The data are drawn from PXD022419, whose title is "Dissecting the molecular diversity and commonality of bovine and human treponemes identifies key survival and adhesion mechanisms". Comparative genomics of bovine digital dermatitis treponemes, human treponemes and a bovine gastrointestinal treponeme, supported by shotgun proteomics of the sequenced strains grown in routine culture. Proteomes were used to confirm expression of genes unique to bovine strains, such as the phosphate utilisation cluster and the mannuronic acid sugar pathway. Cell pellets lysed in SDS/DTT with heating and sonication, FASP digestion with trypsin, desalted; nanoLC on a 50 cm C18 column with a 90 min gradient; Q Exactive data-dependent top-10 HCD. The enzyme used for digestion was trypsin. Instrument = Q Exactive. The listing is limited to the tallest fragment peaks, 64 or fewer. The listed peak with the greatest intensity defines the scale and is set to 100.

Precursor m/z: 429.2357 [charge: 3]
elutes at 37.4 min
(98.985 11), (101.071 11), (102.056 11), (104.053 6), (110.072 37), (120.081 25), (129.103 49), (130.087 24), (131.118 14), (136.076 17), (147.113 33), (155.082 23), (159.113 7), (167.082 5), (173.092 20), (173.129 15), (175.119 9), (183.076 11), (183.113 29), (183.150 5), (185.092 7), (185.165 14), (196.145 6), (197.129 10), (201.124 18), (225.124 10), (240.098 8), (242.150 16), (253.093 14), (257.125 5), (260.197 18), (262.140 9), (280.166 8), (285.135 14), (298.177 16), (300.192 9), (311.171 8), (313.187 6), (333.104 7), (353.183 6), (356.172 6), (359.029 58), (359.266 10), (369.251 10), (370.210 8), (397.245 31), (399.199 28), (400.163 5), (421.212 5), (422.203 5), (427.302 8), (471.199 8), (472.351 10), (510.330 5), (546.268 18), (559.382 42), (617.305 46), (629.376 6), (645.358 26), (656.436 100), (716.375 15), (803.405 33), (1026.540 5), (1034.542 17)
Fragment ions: {"147.113": "y1 +K", "262.140": "y2 +D", "399.199": "y3 +H", "546.268": "y4 +F", "617.305": "y5 +A", "716.375": "y6 +V", "803.405": "y7 +S", "242.150": "b2 +LQ", "370.210": "b3 +Q", "129.103": "y1-H2O", "130.087": "y1-NH3", "1026.540": "y9-H2O", "225.124": "b2-NH3", "353.183": "b3-NH3", "300.192": "int(LSV)", "356.172": "int(AFH)", "400.163": "int(FHD)", "471.199": "int(AFHD)", "101.071": "immonium Q", "110.072": "immonium H", "120.081": "immonium F"}
Best candidate: LQQLSVAFHDK
Est. probability: 0.99
Alternatives: nothing close
Mass error: +2.0 ppm | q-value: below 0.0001 | Measured neutral mass: 1284.685 Da
Further peaks fit a co-eluting peptide: EAPSLVIK [z=2] - y2 260.197, y3 359.266, y4 472.351, y5 559.382, y6 656.436